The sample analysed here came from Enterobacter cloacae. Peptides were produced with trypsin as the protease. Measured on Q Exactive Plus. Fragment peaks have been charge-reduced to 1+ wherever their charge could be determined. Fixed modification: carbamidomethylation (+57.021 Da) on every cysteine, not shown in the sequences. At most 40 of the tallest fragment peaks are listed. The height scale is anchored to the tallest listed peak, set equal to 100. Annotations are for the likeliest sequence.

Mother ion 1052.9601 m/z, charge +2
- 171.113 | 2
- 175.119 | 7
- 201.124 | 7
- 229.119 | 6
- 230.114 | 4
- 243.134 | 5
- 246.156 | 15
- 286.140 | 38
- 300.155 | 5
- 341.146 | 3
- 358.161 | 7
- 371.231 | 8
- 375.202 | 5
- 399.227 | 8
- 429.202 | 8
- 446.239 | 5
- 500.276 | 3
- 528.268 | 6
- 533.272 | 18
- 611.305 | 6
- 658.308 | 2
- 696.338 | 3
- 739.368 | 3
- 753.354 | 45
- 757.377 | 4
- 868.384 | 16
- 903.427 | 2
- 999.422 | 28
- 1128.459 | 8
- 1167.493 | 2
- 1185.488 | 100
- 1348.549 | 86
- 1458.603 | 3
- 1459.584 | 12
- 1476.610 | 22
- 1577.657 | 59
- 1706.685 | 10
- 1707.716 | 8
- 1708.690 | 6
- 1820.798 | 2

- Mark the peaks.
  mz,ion
175.12,y1
246.16,y2
375.20,y3
446.24,y4
533.27,y5
696.34,y6
753.35,y7
868.38,y8
999.42,y9
1128.46,y10
1185.49,y11
1348.55,y12
1476.61,y13
1577.66,y14
1706.69,y15
171.11,b2
286.14,b3
399.23,b4
528.27,b5
757.38,b7
429.20,y4-NH3
1167.49,y11-H2O
1458.60,y13-H2O
1459.58,y13-NH3
611.31,b6-H2O
739.37,b7-H2O
903.43,b8-NH3
371.23,a4
500.28,a5
201.12,int DL-CO
229.12,int DL
230.11,int TQ
243.13,int LE
300.16,int ADL
358.16,int DLE

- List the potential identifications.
  VADLETQYGEMDGYSAEAR
Confidence in the match: very strong, 99%

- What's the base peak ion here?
  m/z 1185.488 represents y11, namely the last 11 residues (GEMDGYSAEAR), charge 1+.

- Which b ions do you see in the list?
  b2, b3, b4, b5 and b7.

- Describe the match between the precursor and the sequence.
  The error is +0.1 ppm, given a calculated m/z of 1052.9600.